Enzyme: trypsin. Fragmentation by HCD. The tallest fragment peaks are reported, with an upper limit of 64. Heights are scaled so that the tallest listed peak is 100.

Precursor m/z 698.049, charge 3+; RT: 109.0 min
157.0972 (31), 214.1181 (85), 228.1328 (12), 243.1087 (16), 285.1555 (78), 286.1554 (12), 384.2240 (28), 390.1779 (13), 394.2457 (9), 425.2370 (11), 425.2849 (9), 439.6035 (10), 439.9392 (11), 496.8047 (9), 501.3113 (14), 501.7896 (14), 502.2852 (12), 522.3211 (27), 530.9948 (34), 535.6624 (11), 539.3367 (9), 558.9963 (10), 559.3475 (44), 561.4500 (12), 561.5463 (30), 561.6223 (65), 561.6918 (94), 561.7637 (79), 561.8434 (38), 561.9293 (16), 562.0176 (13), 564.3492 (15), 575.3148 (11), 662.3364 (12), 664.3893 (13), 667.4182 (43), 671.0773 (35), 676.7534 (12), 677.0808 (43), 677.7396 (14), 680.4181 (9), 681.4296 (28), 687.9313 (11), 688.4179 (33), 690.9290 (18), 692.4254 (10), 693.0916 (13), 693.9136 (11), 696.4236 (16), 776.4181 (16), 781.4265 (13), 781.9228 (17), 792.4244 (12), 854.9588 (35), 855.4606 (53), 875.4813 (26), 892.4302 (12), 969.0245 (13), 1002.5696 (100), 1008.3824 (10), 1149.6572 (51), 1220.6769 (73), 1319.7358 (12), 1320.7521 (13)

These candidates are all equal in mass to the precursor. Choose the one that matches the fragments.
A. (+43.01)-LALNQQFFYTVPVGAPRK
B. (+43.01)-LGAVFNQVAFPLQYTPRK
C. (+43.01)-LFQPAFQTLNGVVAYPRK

B, peptide (+43.01)-LGAVFNQVAFPLQYTPRK. How many b and y ions match? 2 for A, 12 for B and 2 for C.

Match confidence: 0.99
Fragment annotation: b1 157.0972 | b2 214.1181 | GAV internal 228.1328 | b3 285.1555 | b4 384.2240 | FNQ internal 390.1779 | y4 501.3113 | y8^2+ 501.7896 | y13^2+ 781.4265 | y13^2+ isotope 781.9228 | y6 792.4244 | y14^2+ 854.9588 | y14^2+ isotope 855.4606 | y8 1002.5696 | y10 1220.6769 | y11 1319.7358